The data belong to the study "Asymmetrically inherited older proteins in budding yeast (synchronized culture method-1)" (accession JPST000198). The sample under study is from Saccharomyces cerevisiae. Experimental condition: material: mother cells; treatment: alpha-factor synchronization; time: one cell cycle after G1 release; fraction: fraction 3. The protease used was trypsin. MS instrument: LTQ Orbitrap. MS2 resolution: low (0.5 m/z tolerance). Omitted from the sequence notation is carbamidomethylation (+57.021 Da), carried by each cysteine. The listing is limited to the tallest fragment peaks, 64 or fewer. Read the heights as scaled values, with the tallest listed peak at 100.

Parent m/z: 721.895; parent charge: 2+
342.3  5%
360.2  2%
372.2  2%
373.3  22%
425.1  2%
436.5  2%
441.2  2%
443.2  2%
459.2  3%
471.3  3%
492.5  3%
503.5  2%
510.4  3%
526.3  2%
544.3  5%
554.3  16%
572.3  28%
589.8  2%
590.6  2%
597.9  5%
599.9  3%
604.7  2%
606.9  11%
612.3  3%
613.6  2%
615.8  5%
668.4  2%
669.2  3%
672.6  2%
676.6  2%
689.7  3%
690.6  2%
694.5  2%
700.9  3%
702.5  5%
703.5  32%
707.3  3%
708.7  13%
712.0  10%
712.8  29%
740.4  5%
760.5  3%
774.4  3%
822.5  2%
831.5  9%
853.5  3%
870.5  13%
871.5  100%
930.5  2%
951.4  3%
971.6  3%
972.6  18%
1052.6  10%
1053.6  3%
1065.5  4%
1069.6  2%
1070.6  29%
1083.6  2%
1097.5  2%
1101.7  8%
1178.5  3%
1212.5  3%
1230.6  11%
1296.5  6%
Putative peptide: VIEETPAPNLPEK[Label:13C(6)]
Reliability: confident
PTMs: a heavy SILAC label on K13 | Intensity explained: 58% | Backbone bonds with an ion: 7 of 12 | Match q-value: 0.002 | Observed mass: 1441.775 Da | Order not fixed by the main ion series: V1-I2, P8-N9, L10-K13
Peak identities: y8 871.5, y6 703.5, parent-H2O^2 712.8, b5 572.3, y9 972.6, b5-H2O 554.3, y11 1230.6, y11-H2O^2 606.9, y10 1101.7, b7 740.4, a5 544.3, b3 342.3, b6 669.2, b4 471.3, y8-H2O 853.5, b9 951.4, y4 492.5, y8^2 436.5, y10-H2O 1083.6